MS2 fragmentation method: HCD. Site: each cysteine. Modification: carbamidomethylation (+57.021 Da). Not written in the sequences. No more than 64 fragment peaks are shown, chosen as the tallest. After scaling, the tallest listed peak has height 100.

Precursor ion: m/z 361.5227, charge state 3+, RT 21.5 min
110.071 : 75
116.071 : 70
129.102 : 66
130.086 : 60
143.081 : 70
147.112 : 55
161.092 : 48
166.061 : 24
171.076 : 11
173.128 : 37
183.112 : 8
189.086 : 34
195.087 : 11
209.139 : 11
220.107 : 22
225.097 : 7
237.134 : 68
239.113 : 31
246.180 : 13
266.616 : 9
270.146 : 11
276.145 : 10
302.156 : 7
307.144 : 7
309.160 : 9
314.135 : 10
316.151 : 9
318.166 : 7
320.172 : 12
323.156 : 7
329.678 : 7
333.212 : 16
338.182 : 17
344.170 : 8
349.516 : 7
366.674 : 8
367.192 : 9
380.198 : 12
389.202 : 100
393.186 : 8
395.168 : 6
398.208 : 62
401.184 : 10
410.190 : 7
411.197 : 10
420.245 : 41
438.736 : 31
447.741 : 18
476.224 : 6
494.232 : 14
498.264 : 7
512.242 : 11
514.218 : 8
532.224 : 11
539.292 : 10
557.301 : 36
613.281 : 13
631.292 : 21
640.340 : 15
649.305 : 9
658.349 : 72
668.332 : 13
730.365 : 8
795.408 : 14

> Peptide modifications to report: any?
Modifications to report: none.

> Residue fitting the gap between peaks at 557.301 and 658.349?
The gap equals 101.048 and corresponds to threonine (T), which has a residue mass of 101.048.

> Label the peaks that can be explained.
110.071 = imm. H; 129.102 = y1-H2O; 130.086 = y1-NH3; 147.112 = y1; 161.092 = a2; 171.076 = b2-H2O; 189.086 = b2; 209.139 = internal-VH-CO; 225.097 = internal-HS; 237.134 = internal-VH; 239.113 = internal-HT; 246.180 = y2; 270.146 = b3-H2O; 320.172 = internal-TVH-H2O; 323.156 = b6-H2O++; 329.678 = y6++; 333.212 = y3; 338.182 = internal-TVH; 366.674 = b7-H2O++; 389.202 = y7-H2O++; 398.208 = y7++; 410.190 = b8-H2O++; 411.197 = internal-HSSV; 420.245 = y4; 438.736 = y8-H2O++; 447.741 = y8++; 498.264 = y9++; 539.292 = y5-H2O; 557.301 = y5; 640.340 = y6-H2O; 658.349 = y6; 795.408 = y7

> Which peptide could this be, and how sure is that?
STVHTHSSVK, 99%

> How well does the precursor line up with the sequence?
Against the calculated m/z of 361.5245, the error is -4.9 ppm.

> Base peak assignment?
The signal at m/z 389.202 corresponds to y7-H2O++, namely the last 7 residues (HTHSSVK), charge 2+ after loss of water.

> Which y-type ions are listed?
y1, y2, y3, y4, y5, y6, y7, y8 and y9.